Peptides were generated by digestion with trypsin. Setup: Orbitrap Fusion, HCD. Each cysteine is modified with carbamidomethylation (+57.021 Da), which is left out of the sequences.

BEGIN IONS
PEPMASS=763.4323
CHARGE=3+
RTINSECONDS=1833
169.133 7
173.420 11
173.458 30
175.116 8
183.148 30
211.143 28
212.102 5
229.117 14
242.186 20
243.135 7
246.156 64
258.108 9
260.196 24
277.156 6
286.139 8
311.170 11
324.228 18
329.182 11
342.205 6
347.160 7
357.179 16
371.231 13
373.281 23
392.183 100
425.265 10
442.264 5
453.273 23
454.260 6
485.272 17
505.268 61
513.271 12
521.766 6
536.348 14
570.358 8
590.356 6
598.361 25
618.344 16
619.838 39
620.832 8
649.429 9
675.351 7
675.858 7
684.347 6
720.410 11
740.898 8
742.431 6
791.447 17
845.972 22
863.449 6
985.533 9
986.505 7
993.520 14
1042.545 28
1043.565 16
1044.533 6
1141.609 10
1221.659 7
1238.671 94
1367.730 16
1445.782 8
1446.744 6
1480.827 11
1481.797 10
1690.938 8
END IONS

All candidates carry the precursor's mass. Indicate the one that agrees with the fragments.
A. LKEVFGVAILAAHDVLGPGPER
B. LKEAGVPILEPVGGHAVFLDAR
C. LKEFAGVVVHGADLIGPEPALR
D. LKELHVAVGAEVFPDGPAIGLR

B, that is, LKEAGVPILEPVGGHAVFLDAR. Matches among the b and y ions: 3 for A, 20 for B, 3 for C and 3 for D.

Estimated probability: 0.99
Annotated peaks: 175.12 y1; 183.15 int. PI-CO; 211.14 int. PI; 229.12 int. LD; 242.19 b2; 243.14 int. LE; 246.16 y2; 258.11 int. EAG; 311.17 y5²⁺; 324.23 int. PIL; 329.18 int. KEA; 357.18 int. EAGV; 371.23 b3; 442.26 b4; 453.27 int. PILE; 513.27 y10-NH3²⁺; 521.77 y10²⁺; 598.36 b6; 619.84 y12²⁺; 675.35 y13-H2O²⁺; 675.86 y13-H2O²⁺ M+1; 684.35 y13²⁺; 720.41 y6; 740.90 y14²⁺; 791.45 y7; 845.97 y16²⁺; 985.53 y9; 1042.55 y10; 1141.61 y11; 1221.66 y12-NH3; 1238.67 y12; 1367.73 y13; 1480.83 b15-NH3; 1690.94 y16